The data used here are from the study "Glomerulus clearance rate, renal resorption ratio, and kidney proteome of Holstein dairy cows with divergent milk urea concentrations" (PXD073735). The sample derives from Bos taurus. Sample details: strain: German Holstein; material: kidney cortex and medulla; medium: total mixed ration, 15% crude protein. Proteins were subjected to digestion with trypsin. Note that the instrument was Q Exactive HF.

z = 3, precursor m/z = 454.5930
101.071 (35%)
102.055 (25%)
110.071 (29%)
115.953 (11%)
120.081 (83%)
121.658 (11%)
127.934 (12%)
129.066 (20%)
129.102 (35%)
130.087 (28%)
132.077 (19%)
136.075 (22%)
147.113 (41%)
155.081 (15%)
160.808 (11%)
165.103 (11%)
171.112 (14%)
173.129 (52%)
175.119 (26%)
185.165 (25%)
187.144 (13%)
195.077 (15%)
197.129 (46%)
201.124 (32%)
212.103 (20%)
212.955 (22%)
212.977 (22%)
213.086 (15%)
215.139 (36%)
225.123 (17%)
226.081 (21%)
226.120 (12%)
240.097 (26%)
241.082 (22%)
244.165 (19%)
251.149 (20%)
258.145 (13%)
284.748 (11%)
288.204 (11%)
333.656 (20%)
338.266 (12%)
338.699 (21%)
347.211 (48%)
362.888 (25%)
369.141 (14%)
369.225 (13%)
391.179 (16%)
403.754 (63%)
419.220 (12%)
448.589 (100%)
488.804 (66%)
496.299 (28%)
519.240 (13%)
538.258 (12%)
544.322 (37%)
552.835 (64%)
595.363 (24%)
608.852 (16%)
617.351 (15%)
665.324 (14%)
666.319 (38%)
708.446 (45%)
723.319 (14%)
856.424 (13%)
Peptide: QEQAVLPARPPR, near certain
Modified residues: none
Share of listed intensity explained: 35%
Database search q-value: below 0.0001
Protein match: Transmembrane protein 69 (TMEM69, A0A3Q1MAV2)
Protein positions: 63-74
Marked peaks:
a(1)+ 101.071
imm E 102.055
y(1)+ 175.119
b(2)-H2O+ 240.097
b(2)-NH3+ 241.082
y(6)-NH3++ 338.699
y(6)++ 347.211
b(3)-NH3+ 369.141
y(3)+ 369.225
y(7)++ 403.754
precursor-H2O+++ 448.589
y(9)++ 488.804
b(5)-H2O+ 538.258
y(10)-NH3++ 544.322
y(10)++ 552.835
y(11)++ 617.351